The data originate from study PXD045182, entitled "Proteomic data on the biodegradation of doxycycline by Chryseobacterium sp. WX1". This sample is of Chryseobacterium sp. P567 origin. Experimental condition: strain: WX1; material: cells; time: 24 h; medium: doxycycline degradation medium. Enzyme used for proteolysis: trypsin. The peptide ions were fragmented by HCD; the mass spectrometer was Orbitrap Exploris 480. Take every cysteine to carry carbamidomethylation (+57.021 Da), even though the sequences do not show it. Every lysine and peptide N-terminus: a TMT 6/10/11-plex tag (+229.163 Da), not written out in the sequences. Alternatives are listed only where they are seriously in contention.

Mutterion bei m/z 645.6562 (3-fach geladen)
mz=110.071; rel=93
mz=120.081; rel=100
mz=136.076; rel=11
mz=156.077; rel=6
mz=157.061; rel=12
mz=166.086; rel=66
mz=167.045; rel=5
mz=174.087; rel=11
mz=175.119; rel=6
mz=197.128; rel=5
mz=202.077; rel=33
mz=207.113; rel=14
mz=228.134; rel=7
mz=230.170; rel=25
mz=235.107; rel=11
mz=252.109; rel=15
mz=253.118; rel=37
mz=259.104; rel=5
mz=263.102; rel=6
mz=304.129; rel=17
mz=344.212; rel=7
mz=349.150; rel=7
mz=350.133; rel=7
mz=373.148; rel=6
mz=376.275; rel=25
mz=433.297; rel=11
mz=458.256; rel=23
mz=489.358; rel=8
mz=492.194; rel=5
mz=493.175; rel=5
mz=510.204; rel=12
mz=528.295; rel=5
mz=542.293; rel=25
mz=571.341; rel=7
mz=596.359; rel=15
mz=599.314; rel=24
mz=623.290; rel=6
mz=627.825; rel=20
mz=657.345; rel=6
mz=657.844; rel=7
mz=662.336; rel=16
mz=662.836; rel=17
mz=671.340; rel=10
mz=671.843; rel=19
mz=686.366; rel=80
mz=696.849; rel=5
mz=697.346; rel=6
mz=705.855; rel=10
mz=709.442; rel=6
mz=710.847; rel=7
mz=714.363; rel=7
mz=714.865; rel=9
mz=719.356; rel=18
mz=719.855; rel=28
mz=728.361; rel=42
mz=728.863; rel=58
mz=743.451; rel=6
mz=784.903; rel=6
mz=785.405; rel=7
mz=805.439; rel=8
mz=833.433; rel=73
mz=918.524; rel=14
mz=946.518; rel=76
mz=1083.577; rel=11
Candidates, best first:
- NNLDFIHNGSNINSF - near certain
Calculated monoisotopic mass: 1933.9485 Da | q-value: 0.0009 | Order not fixed by the main ion series: none
Marked peaks: 120.08 immonium F | 110.07 immonium H | 686.37 b4 | 946.52 b6 | 833.43 b5 | 166.09 y1 | 728.86 b11(2+) M+1 | 728.36 b11(2+) | 253.12 y2 | 719.86 b11-NH3(2+) | 542.29 b7(2+) | 230.17 cleaved tag | 599.31 b8(2+) | 458.26 b2 | 627.83 b9(2+) | 719.36 b11-H2O(2+) | 662.84 b10-H2O(2+) M+1 | 662.34 b10-H2O(2+) | 252.11 internal-HN | 918.52 a6 | 1083.58 b7 | 235.11 y2-H2O | 671.34 b10(2+) | 805.44 a5 | 571.34 b3 | 785.41 b12(2+) M+1 | 344.21 b1 | 349.15 y3-H2O | 228.13 internal-NL | 350.13 y3-NH3 | 784.90 b12(2+) | 373.15 internal-NGSN | 263.10 internal-DF | 259.10 internal-NGS